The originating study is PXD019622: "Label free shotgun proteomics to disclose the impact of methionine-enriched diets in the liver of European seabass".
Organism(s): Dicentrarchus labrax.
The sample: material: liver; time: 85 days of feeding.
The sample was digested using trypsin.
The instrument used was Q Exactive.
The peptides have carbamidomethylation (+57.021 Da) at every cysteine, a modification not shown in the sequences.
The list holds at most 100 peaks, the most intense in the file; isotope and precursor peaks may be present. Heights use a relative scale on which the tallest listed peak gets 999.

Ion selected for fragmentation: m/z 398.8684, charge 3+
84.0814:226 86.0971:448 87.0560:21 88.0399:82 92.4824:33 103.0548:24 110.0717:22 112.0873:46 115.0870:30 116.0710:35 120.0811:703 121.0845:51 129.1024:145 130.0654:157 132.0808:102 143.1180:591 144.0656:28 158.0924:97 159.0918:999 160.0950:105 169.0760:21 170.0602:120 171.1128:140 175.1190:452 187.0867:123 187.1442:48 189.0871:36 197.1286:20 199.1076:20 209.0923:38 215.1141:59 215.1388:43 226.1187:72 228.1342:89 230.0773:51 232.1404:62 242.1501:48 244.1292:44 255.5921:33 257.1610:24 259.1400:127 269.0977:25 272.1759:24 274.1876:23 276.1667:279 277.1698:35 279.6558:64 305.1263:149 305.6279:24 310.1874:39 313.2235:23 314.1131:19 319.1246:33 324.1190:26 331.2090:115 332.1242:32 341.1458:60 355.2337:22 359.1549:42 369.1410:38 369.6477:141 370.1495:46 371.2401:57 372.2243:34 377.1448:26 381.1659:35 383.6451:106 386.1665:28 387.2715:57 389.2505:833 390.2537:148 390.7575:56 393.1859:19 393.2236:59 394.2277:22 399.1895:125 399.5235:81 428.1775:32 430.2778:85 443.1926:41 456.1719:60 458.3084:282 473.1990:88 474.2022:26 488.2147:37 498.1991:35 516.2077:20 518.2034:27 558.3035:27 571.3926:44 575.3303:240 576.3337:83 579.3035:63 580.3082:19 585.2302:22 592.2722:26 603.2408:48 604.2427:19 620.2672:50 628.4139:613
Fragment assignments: imm. K-NH3 (84.0814); imm. L/I (86.0971); imm. N (87.0560); a1 (88.0399); imm. R-NH3 (112.0873); imm. F (120.0811); imm. F isotope (121.0845); y1-NH3 (158.0924); imm. W (159.0918); imm. W isotope (160.0950); y1 (175.1190); int(LT-CO) (187.1442); int(LT-H2O) (197.1286); int(LT) (215.1388); b2-H2O (226.1187); int(DN) (230.0773); b2 (244.1292); y2-NH3 (259.1400); y2 (276.1667); y2 isotope (277.1698); y4-NH3 2+ (279.6558); b3-H2O (341.1458); b3 (359.1549); y3-H2O (371.2401); y3-NH3 (372.2243); int(DNF) (377.1448); y3 (389.2505); y3 isotope (390.2537); b4-NH3 (456.1719); b4 (473.1990); b4 isotope (474.2022); y4-NH3 (558.3035); y4 (575.3303); y4 isotope (576.3337); a5 (592.2722); b5-NH3 (603.2408); b5-NH3 isotope (604.2427); b5 (620.2672)
Proposed peptide: DKDNFWLTR (0.99)
Calculated mass: 1193.5829 Da
Error: +0.4 ppm
Explained intensity: 56%
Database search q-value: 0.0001
Precursor neutral mass: 1193.583 Da